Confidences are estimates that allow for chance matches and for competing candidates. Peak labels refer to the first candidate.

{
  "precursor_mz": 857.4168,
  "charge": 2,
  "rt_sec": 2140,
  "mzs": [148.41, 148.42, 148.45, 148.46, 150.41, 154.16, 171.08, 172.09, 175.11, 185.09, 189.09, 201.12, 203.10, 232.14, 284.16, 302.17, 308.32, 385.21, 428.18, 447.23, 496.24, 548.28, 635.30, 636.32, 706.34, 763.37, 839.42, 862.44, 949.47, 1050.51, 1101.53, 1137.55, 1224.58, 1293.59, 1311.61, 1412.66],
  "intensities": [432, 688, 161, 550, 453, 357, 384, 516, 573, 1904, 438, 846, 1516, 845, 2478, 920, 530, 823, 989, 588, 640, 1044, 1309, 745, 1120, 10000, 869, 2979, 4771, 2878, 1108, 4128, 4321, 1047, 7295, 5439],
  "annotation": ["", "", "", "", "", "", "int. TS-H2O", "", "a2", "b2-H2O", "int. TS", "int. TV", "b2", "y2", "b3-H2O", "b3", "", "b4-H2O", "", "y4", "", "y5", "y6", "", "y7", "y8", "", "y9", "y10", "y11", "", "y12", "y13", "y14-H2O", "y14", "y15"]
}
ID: TTVTSSSTSVGASTSQGR
Confidence in the match: confident, 99%
Modifications: none; Monoisotopic mass: 1712.8177 Da; Error: +0.8 ppm; Matched intensity: 88%; Precursor neutral mass: 1712.819 Da

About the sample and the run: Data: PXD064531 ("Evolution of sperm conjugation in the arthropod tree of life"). Sample details: organism: Cuerna striata; material: spermatostyles (pooled from several males); extract: SDS-PAGE gel slice, in-gel tryptic digest; fraction: gel slice 3. Digestion of the proteins employed trypsin. Data were collected on Orbitrap Fusion Lumos.